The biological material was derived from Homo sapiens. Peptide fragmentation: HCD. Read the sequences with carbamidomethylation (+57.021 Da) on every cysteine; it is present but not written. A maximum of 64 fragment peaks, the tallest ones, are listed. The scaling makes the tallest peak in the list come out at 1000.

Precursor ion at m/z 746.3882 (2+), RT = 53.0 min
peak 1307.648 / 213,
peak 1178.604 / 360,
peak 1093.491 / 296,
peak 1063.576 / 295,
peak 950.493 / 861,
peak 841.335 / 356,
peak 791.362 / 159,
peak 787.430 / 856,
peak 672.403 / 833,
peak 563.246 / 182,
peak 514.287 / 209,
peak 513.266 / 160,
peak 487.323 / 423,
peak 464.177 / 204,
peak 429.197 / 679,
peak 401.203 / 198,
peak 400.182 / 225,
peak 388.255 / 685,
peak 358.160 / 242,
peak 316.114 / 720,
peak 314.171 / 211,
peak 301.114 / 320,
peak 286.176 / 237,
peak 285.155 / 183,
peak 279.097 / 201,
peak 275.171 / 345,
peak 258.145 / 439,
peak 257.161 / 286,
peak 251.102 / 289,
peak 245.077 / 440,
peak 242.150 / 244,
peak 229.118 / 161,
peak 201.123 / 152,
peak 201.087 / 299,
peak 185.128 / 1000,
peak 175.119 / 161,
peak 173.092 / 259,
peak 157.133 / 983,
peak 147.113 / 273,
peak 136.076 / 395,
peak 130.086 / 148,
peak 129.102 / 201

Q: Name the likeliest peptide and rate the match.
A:
1) LAEDLYDGQVLQK	0.99

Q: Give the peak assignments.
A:
y1	147.11
y2	275.17
y3	388.26
y4	487.32
y6	672.40
y7	787.43
y8	950.49
y9	1063.58
y10	1178.60
y11	1307.65
b2	185.13
b3	314.17
b4	429.20
y1-H2O	129.10
y1-NH3	130.09
y2-H2O	257.16
y2-NH3	258.15
a2	157.13
a3	286.18
a4	401.20
int AE-CO	173.09
int AE	201.09
int DL-CO	201.12
int DL	229.12
int LQ	242.15
int ED	245.08
int YD-CO	251.10
int YD	279.10
int GQV	285.16
int DGQ	301.11
int AED	316.11
int EDL	358.16
int DGQV	400.18
int YDGQ	464.18
immonium Y	136.08

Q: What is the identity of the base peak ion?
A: What appears at m/z 185.128 is b2, namely the first 2 residues (LA), charge 1+.

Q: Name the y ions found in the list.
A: y1, y2, y3, y4, y6, y7, y8, y9, y10 and y11.

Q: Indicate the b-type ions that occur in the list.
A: b2, b3 and b4.